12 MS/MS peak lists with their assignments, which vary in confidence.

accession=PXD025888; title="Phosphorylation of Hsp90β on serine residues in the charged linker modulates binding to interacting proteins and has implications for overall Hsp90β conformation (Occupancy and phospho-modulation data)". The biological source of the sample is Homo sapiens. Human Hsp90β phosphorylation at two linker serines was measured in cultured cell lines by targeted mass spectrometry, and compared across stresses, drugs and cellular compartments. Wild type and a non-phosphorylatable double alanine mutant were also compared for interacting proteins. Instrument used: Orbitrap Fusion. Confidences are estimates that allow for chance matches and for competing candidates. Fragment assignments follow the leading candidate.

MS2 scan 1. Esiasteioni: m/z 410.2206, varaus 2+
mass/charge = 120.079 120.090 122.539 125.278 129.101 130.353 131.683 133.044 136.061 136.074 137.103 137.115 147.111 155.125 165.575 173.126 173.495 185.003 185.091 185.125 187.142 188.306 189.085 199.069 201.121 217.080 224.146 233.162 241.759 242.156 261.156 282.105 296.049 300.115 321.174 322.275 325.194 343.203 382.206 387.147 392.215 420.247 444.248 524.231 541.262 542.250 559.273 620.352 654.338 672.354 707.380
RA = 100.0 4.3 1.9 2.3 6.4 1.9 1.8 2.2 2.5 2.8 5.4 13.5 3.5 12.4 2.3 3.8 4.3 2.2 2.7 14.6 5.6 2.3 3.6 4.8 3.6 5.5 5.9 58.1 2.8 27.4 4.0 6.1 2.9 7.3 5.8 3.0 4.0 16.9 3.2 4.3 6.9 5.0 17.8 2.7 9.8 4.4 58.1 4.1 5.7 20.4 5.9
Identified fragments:
m/z 155.125: y1
m/z 242.156: y2
m/z 343.203: y3
m/z 444.248: y4
m/z 559.273: y5
m/z 672.354: y6
m/z 261.156: b2
m/z 137.115: y1-H2O
m/z 224.146: y2-H2O
m/z 325.194: y3-H2O
m/z 541.262: y5-H2O
m/z 542.250: y5-NH3
m/z 233.162: a2
m/z 189.085: int(TS)
m/z 199.069: int(DT-H2O)
m/z 217.080: int(DT)
m/z 120.079: immonium F
ID: FIDTTSK[Label:13C(6)15N(2)], probability 0.99
Theoretical neutral mass: 818.4265 Da
Backbone bonds with an ion: 6 of 6
Order not fixed by the main ion series: none

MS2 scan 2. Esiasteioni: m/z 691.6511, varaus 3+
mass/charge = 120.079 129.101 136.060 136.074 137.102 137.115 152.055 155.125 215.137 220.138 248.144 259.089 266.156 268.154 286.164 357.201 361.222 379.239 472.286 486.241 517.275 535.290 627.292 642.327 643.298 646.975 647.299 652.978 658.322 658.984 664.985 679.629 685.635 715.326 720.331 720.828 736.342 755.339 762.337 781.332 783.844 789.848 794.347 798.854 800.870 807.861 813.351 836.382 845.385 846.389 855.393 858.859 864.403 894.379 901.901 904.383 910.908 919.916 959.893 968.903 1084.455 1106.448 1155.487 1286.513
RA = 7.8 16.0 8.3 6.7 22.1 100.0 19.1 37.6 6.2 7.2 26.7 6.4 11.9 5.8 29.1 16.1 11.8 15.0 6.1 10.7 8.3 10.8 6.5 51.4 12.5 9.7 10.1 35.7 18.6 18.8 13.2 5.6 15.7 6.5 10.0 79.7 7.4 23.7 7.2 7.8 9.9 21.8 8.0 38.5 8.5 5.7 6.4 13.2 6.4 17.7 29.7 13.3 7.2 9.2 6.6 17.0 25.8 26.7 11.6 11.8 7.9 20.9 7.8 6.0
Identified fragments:
m/z 155.125: y1
m/z 286.164: y2
m/z 357.201: y3
m/z 486.241: y4
m/z 762.337: y6
m/z 1106.448: y9
m/z 720.828: y12++
m/z 904.383: y15++
m/z 968.903: y16++
m/z 266.156: b2
m/z 379.239: b3
m/z 794.347: b13++
m/z 858.859: b14++
m/z 894.379: b15++
m/z 959.893: b16++
m/z 137.115: y1-H2O
m/z 268.154: y2-H2O
m/z 755.339: y13-H3PO4++
m/z 798.854: y14-H3PO4++
m/z 855.393: y15-H3PO4++
m/z 919.916: y16-H3PO4++
m/z 248.144: b2-H2O
m/z 361.222: b3-H2O
m/z 535.290: b5-H3PO4
m/z 845.385: b15-H3PO4++
m/z 910.908: b16-H3PO4++
m/z 658.984: precursor-H3PO4+++
m/z 685.635: precursor-H2O+++
m/z 259.089: int(EE)
m/z 120.079: immonium F
ID: K[Label:13C(6)15N(2)]EISS[Phospho]PAR[Label:13C(6)15N(4)]PC[Carbamidomethyl]SFEEAMK[Label:13C(6)15N(2)], probability 0.98
Theoretical neutral mass: 2071.9318 Da
Backbone bonds with an ion: 10 of 16
Taxon: Homo sapiens
Order not fixed by the main ion series: S4-S5, P6-R8, P9-S11, F12-E13

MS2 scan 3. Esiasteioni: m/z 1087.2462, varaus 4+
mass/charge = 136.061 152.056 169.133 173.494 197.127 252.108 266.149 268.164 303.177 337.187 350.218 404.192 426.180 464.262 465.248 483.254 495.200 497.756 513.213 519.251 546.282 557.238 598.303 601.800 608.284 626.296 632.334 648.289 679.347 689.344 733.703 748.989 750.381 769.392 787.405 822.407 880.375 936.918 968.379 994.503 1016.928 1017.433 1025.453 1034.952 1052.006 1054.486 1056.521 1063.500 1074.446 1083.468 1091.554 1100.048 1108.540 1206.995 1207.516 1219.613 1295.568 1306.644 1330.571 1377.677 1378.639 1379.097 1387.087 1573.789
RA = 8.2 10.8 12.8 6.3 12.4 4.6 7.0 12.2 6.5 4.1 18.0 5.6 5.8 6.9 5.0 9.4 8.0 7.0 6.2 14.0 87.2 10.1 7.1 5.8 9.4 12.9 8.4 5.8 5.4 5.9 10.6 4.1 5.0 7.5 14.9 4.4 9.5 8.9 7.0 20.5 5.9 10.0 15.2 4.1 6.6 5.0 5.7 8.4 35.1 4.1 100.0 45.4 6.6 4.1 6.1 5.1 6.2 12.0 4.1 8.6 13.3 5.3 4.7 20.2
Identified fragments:
m/z 303.177: y3
m/z 519.251: y5
m/z 632.334: y6
m/z 769.392: y7
m/z 994.503: y9
m/z 497.756: y9++
m/z 1091.554: y10
m/z 546.282: y10++
m/z 1219.613: y11
m/z 1306.644: y12
m/z 1377.677: y13
m/z 689.344: y13++
m/z 787.405: y15++
m/z 1100.048: y21++
m/z 733.703: y21+++
m/z 350.218: b3
m/z 464.262: b4
m/z 679.347: b6
m/z 750.381: b7
m/z 880.375: b15++
m/z 936.918: b16++
m/z 1016.928: b17++
m/z 1074.446: b18++
m/z 1387.087: b24++
m/z 601.800: y11-NH3++
m/z 1295.568: b11-H3PO4
m/z 648.289: b11-H3PO4++
m/z 1025.453: b18-H3PO4++
m/z 169.133: int(PV-CO)
m/z 197.127: int(PV)
m/z 252.108: int(HN)
m/z 266.149: int(PPA)
m/z 268.164: int(PVA)
m/z 426.180: int(PPAC[Carbamidomethyl])
m/z 483.254: int(PVASQ)
m/z 513.213: int(PPAC[Carbamidomethyl]S)
m/z 557.238: int(PALC[Carbamidomethyl]D)
m/z 626.296: int(PPAC[Carbamidomethyl]SL)
m/z 1017.433: b17++ isotope
ID: LVHNSQAC[Carbamidomethyl]C[Carbamidomethyl]RS[Phospho]PTPALC[Carbamidomethyl]DPPAC[Carbamidomethyl]SLPVASQPPQHLSEAGR, probability 0.90; LVHNSQAC[Carbamidomethyl]C[Carbamidomethyl]RSPT[Phospho]PALC[Carbamidomethyl]DPPAC[Carbamidomethyl]SLPVASQPPQHLSEAGR, probability 0.05
Theoretical neutral mass: 4344.9650 Da
Backbone bonds with an ion: 18 of 38
Taxon: Homo sapiens
Order not fixed by the main ion series: L1-H3, S5-Q6, C8-A15, P19-L24, P25-V26, P31-Q32, S35-E36, A37-R39

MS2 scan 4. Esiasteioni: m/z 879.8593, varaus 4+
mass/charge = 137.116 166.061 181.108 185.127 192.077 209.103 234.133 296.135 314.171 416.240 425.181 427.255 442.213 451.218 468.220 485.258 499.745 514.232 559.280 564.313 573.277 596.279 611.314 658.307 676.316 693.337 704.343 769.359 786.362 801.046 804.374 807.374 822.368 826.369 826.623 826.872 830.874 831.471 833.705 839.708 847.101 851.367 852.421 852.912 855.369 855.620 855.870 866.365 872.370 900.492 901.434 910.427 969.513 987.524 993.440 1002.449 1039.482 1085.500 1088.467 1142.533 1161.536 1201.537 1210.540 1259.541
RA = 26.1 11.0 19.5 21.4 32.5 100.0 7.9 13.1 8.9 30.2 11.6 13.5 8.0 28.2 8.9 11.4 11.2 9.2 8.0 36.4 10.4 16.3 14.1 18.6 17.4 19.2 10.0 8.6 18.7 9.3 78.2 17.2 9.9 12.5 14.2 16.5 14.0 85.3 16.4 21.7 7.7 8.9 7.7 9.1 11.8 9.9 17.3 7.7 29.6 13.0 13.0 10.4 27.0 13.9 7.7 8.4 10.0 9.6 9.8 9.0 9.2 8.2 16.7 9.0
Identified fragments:
m/z 185.127: y1
m/z 314.171: y2
m/z 427.255: y3
m/z 564.313: y4
m/z 831.471: y7
m/z 416.240: y7++
m/z 1085.500: y9
m/z 611.314: y10++
m/z 704.343: y12++
m/z 209.103: b2
m/z 296.135: b3
m/z 425.181: b4
m/z 676.316: b6
m/z 804.374: b7
m/z 901.434: b8
m/z 451.218: b8++
m/z 499.745: b9++
m/z 573.277: b10++
m/z 900.492: y8-H3PO4
m/z 987.524: y9-H3PO4
m/z 852.912: y15-H3PO4++
m/z 910.427: y16-H3PO4++
m/z 658.307: b6-H2O
m/z 786.362: b7-H2O
m/z 442.213: b8-H2O++
m/z 181.108: a2
m/z 855.369: precursor-H3PO4++++
m/z 468.220: int(SEK[Label:13C(6)15N(2)]D)
m/z 514.232: int(PPFGD)
m/z 855.620: precursor-H3PO4++++ isotope
m/z 855.870: precursor-H3PO4++++ 2nd isotope
ID: AHSEK[Label:13C(6)15N(2)]DQPPFGDS[Phospho]DDS[Phospho]VEADK[Label:13C(6)15N(2)]SS[Phospho]PGIHLER[Label:13C(6)15N(4)], probability 0.95
Theoretical neutral mass: 3515.4167 Da
Backbone bonds with an ion: 16 of 29
Taxon: Homo sapiens
Order not fixed by the main ion series: A1-H2, K5-D6, G11-E18, A19-D20, S22-S23, P24-I26

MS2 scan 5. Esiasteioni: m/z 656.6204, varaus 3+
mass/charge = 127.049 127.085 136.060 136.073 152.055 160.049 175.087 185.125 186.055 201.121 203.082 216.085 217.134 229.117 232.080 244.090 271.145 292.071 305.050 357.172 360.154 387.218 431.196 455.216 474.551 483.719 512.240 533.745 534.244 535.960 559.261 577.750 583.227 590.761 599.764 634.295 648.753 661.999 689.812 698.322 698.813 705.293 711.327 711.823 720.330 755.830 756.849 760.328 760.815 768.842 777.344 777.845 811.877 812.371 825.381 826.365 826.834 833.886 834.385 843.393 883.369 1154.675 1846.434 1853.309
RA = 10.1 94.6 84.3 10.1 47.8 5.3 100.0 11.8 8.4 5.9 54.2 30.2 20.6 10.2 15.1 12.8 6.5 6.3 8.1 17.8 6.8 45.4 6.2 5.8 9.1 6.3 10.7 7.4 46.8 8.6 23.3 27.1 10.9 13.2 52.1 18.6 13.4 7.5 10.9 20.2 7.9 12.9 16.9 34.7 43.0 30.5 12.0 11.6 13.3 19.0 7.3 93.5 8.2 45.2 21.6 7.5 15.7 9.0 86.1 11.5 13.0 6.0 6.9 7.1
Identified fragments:
m/z 185.125: y1
m/z 387.218: y3
m/z 583.227: y10++
m/z 648.753: y11++
m/z 826.834: y14++
m/z 883.369: y15++
m/z 203.082: b2
m/z 431.196: b4
m/z 559.261: b5
m/z 705.293: b12++
m/z 455.216: y8-H3PO4++
m/z 534.244: y10-H3PO4++
m/z 599.764: y11-H3PO4++
m/z 720.330: y13-H3PO4++
m/z 760.328: y13-H2O++
m/z 760.815: y13-NH3++
m/z 777.845: y14-H3PO4++
m/z 834.385: y15-H3PO4++
m/z 843.393: b8-NH3
m/z 175.087: a2
m/z 201.121: int(LD-CO)
m/z 229.117: int(LD)
m/z 244.090: int(DQ)
m/z 357.172: int(LDQ)
m/z 360.154: int(MLD)
ID: AMLDQLMGTS[Phospho]R[Label:13C(6)15N(4)]DGDTTR[Label:13C(6)15N(4)], probability 0.90; AMLDQLMGT[Phospho]SR[Label:13C(6)15N(4)]DGDTTR[Label:13C(6)15N(4)], probability 0.10
Theoretical neutral mass: 1966.8393 Da
Backbone bonds with an ion: 9 of 16
Taxon: Homo sapiens
Order not fixed by the main ion series: A1-M2, G8-D12, G13-D14

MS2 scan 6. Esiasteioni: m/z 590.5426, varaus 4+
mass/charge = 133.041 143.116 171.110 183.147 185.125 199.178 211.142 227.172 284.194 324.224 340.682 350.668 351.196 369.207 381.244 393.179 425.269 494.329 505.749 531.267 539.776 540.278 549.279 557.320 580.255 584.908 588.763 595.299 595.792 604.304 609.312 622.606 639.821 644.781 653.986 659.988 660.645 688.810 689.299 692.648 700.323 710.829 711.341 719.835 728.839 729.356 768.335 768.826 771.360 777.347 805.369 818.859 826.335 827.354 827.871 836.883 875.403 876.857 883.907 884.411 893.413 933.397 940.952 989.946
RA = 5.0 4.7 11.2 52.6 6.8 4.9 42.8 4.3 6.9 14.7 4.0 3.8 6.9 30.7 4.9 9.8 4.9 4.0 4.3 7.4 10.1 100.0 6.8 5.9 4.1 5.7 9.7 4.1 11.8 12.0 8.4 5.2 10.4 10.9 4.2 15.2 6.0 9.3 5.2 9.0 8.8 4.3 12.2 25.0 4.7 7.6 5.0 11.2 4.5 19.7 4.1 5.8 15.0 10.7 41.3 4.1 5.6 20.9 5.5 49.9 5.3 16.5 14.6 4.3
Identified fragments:
m/z 185.125: y1
m/z 369.207: y3
m/z 393.179: y10+++
m/z 688.810: y12++
m/z 768.826: y13++
m/z 826.335: y14++
m/z 876.857: y15++
m/z 584.908: y15+++
m/z 933.397: y16++
m/z 622.606: y16+++
m/z 989.946: y17++
m/z 692.648: y18+++
m/z 171.110: b2
m/z 284.194: b3
m/z 381.244: b4
m/z 494.329: b5
m/z 351.196: y3-H2O
m/z 729.356: y7-H3PO4
m/z 540.278: y10-H3PO4++
m/z 580.255: y10-H2O++
m/z 604.304: y11-H3PO4++
m/z 644.781: y11-NH3++
m/z 639.821: y12-H3PO4++
m/z 719.835: y13-H3PO4++
m/z 777.347: y14-H3PO4++
m/z 827.871: y15-H3PO4++
m/z 884.411: y16-H3PO4++
m/z 940.952: y17-H3PO4++
m/z 143.116: a2
m/z 183.147: int(LP-CO)
m/z 199.178: int(LL-CO)
m/z 211.142: int(LP)
m/z 227.172: int(LL)
m/z 324.224: int(LPL)
m/z 425.269: int(PLLT)
m/z 700.323: int(PLLTDC[Carbamidomethyl])
m/z 133.041: immonium C(cam)
ID: LGLPLLTDC[Carbamidomethyl]AQPSR[Label:13C(6)15N(4)]PHGS[Phospho]PSR[Label:13C(6)15N(4)], probability 0.95
Theoretical neutral mass: 2358.1419 Da
Backbone bonds with an ion: 11 of 20
Taxon: Homo sapiens
Order not fixed by the main ion series: L1-G2, A10-Q11, P12-S18, P19-S20

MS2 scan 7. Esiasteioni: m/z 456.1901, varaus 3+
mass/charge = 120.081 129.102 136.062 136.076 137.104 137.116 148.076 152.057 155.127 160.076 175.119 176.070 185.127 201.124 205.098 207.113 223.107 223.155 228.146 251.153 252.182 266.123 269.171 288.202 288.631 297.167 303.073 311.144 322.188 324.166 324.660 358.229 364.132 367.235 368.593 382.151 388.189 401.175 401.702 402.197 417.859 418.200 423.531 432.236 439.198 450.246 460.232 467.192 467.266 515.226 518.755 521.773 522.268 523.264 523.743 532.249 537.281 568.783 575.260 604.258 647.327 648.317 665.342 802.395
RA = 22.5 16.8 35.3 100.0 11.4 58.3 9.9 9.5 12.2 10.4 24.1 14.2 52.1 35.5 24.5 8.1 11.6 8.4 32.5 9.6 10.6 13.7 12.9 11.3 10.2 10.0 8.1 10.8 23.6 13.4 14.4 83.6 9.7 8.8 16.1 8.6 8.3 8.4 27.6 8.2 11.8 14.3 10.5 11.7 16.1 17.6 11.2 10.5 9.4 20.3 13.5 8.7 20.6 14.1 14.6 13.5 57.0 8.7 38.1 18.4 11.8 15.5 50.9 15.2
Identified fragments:
m/z 185.127: y1
m/z 322.188: y2
m/z 450.246: y3
m/z 537.281: y4
m/z 665.342: y5
m/z 802.395: y6
m/z 401.702: y6++
m/z 518.755: y8++
m/z 432.236: y3-H2O
m/z 647.327: y5-H2O
m/z 648.317: y5-NH3
m/z 324.166: y5-H2O++
m/z 324.660: y5-NH3++
m/z 467.192: b4-H3PO4
m/z 604.258: b5-H3PO4
m/z 303.073: a2
m/z 423.531: precursor-H3PO4+++
m/z 120.081: immonium F
m/z 136.076: immonium Y
m/z 402.197: y6++ isotope
ID: S[Phospho]YSFHQSQHR[Label:13C(6)15N(4)], probability 0.95
Theoretical neutral mass: 1365.5491 Da
Backbone bonds with an ion: 7 of 9
Taxon: Homo sapiens
Order not fixed by the main ion series: S1-Y2, S3-F4

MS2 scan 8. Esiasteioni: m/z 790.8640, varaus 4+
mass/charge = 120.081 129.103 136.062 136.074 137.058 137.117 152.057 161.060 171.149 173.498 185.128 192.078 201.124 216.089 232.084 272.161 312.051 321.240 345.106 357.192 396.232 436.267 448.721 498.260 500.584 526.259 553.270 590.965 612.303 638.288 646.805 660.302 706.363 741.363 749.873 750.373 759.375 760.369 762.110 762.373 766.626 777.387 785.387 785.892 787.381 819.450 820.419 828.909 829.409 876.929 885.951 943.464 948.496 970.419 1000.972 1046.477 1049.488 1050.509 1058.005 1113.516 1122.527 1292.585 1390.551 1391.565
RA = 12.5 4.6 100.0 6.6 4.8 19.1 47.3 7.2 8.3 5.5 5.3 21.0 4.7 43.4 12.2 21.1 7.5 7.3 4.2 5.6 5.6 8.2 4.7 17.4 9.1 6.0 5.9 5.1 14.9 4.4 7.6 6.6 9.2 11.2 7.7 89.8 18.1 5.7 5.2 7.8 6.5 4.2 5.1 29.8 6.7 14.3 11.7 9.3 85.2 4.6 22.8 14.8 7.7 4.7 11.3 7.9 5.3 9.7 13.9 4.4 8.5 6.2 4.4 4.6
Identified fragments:
m/z 185.128: y1
m/z 272.161: y2
m/z 498.260: y4
m/z 612.303: y5
m/z 759.375: y6
m/z 448.721: y7++
m/z 1050.509: y9
m/z 750.373: y13++
m/z 500.584: y13+++
m/z 785.892: y14++
m/z 829.409: y15++
m/z 553.270: y15+++
m/z 885.951: y16++
m/z 590.965: y16+++
m/z 943.464: y17++
m/z 1000.972: y18++
m/z 1058.005: y19++
m/z 1122.527: y20++
m/z 321.240: b3
m/z 436.267: b4
m/z 1046.477: b9
m/z 638.288: b11++
m/z 1390.551: b12
m/z 741.363: y6-H2O
m/z 777.387: y14-NH3++
m/z 1049.488: y19-NH3++
m/z 1113.516: y20-H2O++
m/z 706.363: b7-H3PO4
m/z 819.450: b8-H3PO4
m/z 948.496: b9-H3PO4
m/z 1292.585: b12-H3PO4
m/z 646.805: b12-H3PO4++
m/z 201.124: int(SL)
m/z 345.106: int(NDD)
m/z 120.081: immonium F
m/z 760.369: y6 isotope
m/z 1391.565: b12 isotope
ID: K[Label:13C(6)15N(2)]ALDS[Phospho]NSLENDDLSAPGR[Label:13C(6)15N(4)]EPGHFNPESR[Label:13C(6)15N(4)], probability 0.60; K[Label:13C(6)15N(2)]ALDSNS[Phospho]LENDDLSAPGR[Label:13C(6)15N(4)]EPGHFNPESR[Label:13C(6)15N(4)], probability 0.40
Taxon: Homo sapiens

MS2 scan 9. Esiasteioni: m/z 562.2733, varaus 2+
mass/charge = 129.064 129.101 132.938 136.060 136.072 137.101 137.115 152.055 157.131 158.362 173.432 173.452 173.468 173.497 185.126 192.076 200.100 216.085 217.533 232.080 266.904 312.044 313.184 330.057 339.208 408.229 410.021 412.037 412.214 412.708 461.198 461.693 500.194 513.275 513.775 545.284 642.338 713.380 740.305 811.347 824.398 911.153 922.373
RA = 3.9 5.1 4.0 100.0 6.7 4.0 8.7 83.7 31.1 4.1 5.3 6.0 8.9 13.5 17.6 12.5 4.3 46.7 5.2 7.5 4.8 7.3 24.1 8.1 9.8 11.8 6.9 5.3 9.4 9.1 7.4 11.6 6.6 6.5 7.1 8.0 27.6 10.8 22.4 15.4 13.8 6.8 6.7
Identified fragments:
m/z 339.208: y3
m/z 811.347: y7
m/z 185.126: b2
m/z 313.184: b3
m/z 137.115: y1-H2O
m/z 408.229: y4-H3PO4
m/z 545.284: y5-H3PO4
m/z 642.338: y6-H3PO4
m/z 713.380: y7-H3PO4
m/z 922.373: y8-NH3
m/z 461.198: y8-H2O++
m/z 461.693: y8-NH3++
m/z 157.131: a2
m/z 513.275: precursor-H3PO4++
m/z 513.775: precursor-H3PO4++ isotope
ID: ALQAPHS[Phospho]PSK[Label:13C(6)15N(2)], probability 0.95; ALQAPHSPS[Phospho]K[Label:13C(6)15N(2)], probability 0.05
Theoretical neutral mass: 1122.5314 Da
Backbone bonds with an ion: 3 of 9
Taxon: Homo sapiens
Order not fixed by the main ion series: A1-L2, A4-S7, P8-K10

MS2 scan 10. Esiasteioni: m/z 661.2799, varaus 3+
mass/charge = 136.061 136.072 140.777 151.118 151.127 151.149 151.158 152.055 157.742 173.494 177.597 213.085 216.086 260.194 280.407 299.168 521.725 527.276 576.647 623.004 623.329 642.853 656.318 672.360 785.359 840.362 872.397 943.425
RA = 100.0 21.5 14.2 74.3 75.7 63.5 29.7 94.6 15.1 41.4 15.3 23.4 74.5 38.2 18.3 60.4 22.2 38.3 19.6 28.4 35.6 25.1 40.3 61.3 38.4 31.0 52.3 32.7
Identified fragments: nothing assigned
ID: no peptide assigned

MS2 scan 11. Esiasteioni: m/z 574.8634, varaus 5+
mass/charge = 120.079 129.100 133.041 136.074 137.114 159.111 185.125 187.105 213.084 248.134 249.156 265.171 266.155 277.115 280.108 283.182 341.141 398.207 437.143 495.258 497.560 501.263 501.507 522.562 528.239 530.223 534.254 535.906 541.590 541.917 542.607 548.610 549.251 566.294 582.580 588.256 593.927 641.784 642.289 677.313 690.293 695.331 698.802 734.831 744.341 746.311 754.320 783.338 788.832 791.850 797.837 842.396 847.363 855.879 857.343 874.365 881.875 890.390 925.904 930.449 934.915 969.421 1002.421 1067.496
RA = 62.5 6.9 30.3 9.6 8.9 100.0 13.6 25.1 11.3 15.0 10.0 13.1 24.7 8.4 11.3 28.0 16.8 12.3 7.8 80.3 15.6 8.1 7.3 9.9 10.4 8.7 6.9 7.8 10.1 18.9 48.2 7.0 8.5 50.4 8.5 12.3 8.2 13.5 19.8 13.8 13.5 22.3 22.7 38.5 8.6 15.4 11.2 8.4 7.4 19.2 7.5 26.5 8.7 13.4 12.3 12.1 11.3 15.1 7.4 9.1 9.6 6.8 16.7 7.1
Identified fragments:
m/z 283.182: y2
m/z 398.207: y3
m/z 495.258: y4
m/z 248.134: y4++
m/z 566.294: y5
m/z 695.331: y6
m/z 842.396: y7
m/z 1002.421: y8
m/z 187.105: b2
m/z 930.449: b8
m/z 1067.496: b9
m/z 534.254: b9++
m/z 642.289: b11++
m/z 734.831: b13++
m/z 791.850: b14++
m/z 528.239: b14+++
m/z 855.879: b15++
m/z 934.915: b17++
m/z 137.114: y1-H2O
m/z 265.171: y2-H2O
m/z 266.155: y2-NH3
m/z 677.313: y6-H2O
m/z 783.338: b14-NH3++
m/z 847.363: b15-NH3++
m/z 890.390: b16-H2O++
m/z 925.904: b17-H2O++
m/z 159.111: a2
m/z 213.084: int(PD)
m/z 277.115: int(FE)
m/z 341.141: int(PDQ)
m/z 437.143: int(C[Carbamidomethyl]FE)
m/z 120.079: immonium F
m/z 133.041: immonium C(cam)
ID: SVEDVR[Label:13C(6)15N(4)]PHHTDANNQSAC[Carbamidomethyl]FEAPDQK[Label:13C(6)15N(2)], probability 0.99
Theoretical neutral mass: 2869.2805 Da
Backbone bonds with an ion: 14 of 24
Taxon: Homo sapiens
Order not fixed by the main ion series: S1-V2, E3-H8, T10-D11, A12-N13, S16-A17, Q24-K25

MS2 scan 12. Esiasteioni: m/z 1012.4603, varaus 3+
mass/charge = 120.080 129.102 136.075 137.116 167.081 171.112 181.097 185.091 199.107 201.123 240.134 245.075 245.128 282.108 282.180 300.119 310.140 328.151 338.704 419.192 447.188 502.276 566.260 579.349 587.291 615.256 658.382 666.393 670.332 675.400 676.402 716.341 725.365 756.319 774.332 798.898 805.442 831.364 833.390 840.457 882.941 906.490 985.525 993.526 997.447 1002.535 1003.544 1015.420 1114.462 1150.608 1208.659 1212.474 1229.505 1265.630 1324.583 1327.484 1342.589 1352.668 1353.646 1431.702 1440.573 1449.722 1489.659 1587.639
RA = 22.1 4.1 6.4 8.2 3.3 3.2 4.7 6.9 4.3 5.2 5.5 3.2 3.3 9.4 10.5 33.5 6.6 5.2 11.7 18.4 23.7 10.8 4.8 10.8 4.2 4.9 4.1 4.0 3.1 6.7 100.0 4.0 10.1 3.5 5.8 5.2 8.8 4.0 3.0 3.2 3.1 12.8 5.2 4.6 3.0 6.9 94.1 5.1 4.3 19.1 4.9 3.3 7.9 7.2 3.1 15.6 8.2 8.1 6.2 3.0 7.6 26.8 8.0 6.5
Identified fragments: nothing assigned
ID: none found